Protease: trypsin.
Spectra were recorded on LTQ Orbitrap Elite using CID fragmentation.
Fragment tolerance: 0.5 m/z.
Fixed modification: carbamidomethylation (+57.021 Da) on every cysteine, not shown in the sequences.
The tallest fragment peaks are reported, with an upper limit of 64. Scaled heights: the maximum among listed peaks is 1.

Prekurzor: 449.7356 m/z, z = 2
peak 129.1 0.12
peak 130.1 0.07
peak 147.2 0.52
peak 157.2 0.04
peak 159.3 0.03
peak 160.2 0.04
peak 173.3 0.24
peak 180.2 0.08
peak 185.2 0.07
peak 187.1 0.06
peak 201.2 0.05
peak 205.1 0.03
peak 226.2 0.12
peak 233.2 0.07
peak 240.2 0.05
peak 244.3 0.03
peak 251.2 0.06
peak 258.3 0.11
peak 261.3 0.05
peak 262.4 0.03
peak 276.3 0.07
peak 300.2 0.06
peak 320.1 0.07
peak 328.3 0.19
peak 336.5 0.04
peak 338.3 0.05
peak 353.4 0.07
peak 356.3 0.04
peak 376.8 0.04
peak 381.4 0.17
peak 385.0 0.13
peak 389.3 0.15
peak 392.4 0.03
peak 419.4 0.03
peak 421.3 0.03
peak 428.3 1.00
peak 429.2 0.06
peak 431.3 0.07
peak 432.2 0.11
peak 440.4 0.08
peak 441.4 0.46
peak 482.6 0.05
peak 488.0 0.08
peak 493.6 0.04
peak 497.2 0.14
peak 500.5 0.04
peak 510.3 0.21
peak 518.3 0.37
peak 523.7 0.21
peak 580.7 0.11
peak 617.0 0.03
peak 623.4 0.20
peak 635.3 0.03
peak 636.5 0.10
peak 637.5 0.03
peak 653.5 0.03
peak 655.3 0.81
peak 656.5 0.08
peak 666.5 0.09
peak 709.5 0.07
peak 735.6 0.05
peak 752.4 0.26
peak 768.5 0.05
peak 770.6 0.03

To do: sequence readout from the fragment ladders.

The neutral mass calculated from the precursor m/z 449.7356 and charge 2+ is 897.457 Da.

y ladder, read from the C-terminal end, beginning with water plus a proton (19.018):
y1 147.2: +128.2 = K/Q
y2 276.3: +129.1 = E
y3 389.3: +113.0 = L/I
y4 518.3: +129.0 = E
y5 655.3: +137.0 = H
y6 768.5: +113.2 = L/I
Interval from the last y ion to the full peptide (MH+): 130.0 = a gap that this step does not resolve

b series | from N-terminus | start H+ (1.007):
b2 244.3: +243.3 = a gap that could be D + K/Q, or E + N, or G + W, or R + S
b3 381.4: +137.1 = H
b4 510.3: +128.9 = E
b5 623.4: +113.1 = L/I
b6 752.4: +129.0 = E
Gap between the last b ion and the whole peptide (MH+, less water): 128.1 = K/Q

These singly charged ions give only part of the sequence: [gap 130.0]LHELE(K/Q). L is written for L/I.

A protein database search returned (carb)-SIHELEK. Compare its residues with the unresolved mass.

130.0 = (carb)-S (calculated 130.038)
Calculated mass 897.456 Da; observed 897.457 Da.

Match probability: 90%
Peak assignments:
y5 655.3
y1 147.2
y4 518.3
b6 752.4
b4 510.3
b5 623.4
y5++ 328.3
b3 381.4
y3 389.3
y6++ 385.0
y1-H2O 129.1
b2-H2O 226.2
y2-H2O 258.3
y5 iso1 656.5
y2 276.3
y6 768.5
b2 244.3